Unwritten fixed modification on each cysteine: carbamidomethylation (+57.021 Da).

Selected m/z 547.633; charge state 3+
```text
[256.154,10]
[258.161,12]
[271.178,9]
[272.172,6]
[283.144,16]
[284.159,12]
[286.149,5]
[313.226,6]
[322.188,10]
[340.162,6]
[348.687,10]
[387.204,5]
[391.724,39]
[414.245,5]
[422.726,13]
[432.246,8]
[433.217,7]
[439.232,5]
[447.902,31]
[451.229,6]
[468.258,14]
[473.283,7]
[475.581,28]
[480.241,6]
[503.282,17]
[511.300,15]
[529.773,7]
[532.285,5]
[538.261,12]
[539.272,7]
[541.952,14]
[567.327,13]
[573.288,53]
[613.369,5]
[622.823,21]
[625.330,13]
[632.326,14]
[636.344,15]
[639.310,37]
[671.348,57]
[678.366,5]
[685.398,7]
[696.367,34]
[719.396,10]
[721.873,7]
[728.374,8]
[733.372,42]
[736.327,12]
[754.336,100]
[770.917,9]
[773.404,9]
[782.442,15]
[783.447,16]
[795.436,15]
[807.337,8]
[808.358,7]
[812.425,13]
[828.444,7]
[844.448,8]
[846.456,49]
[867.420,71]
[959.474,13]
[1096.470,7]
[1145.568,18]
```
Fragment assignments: 432.246 y4, 503.282 y5 +A, 632.326 y6 +E, 733.372 y7 +T, 846.456 y8 +L, 625.330 b6, 696.367 b7 +A, 348.687 b7²⁺, 795.436 b8 +V, 828.444 y8-H2O, 340.162 PGNA internal, 439.232 PGNAV internal
Matches:
1) DIKPGNAVLTEAGEVK 90%
Calculated monoisotopic mass: 1639.8781 Da | Cleavages seen: 7 of 15 | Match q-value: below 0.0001
Looks chimeric with: AGVIDTSEFR (2+), giving 322.188 y2, 451.229 y3, 538.261 y4, 639.310 y5, 754.336 y6, 867.420 y7

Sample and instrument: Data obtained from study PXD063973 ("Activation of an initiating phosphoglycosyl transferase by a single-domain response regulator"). Sample organism: Myxococcus xanthus DK 1622. Cells grown exponentially in 1% CTT broth; whole-cell SLS lysis, trypsin digest and DIA, or biotin labelling, streptavidin pull-down and on-bead digest with DDA; nanoLC C18, Orbitrap Exploris 480, HCD. Sample conditions: strain: DK1622 background; material: cells. Protease used: trypsin. Spectra were acquired by HCD fragmentation; the instrument was Orbitrap Exploris 480.